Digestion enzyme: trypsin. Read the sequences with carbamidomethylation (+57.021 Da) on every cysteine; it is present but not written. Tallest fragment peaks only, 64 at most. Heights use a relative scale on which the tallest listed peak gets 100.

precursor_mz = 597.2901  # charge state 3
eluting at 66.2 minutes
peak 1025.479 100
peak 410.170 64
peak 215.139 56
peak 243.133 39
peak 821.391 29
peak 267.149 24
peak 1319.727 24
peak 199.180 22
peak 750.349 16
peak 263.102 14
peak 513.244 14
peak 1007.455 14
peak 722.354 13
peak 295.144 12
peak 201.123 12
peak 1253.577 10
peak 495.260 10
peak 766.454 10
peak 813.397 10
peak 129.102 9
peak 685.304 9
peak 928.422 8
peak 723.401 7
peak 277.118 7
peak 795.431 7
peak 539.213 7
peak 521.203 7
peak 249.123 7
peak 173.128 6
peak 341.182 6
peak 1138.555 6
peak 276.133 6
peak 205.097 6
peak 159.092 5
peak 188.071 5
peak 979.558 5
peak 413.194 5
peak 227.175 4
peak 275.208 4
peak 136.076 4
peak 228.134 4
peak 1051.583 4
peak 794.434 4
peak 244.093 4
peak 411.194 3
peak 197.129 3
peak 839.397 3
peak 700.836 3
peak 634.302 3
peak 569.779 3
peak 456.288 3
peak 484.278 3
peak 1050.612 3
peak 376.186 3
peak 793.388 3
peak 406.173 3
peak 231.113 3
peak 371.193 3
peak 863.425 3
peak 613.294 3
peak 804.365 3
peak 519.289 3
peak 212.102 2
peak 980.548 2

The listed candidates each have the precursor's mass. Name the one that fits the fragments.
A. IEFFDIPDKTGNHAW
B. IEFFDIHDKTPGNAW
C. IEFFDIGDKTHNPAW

Choose A, IEFFDIPDKTGNHAW. b and y ions matched to peaks: 14 for A, 10 for B and 10 for C.

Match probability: 99%
Identified fragments: y1 205.10; y2 276.13; y3 413.19; y6 685.30; y7 813.40; y8 928.42; y9 1025.48; y9++ 513.24; y10 1138.56; y10++ 569.78; y11 1253.58; y12++ 700.84; b2 243.13; b14++ 793.39; y9-H2O 1007.46; a2 215.14; int EF-CO 249.12; int FD 263.10; int FF-CO 267.15; int EF 277.12; int FF 295.14; int PDK 341.18; int FDI 376.19; int FFD 410.17; int EFFD 539.21; int PDKTGN 613.29; imm. W 159.09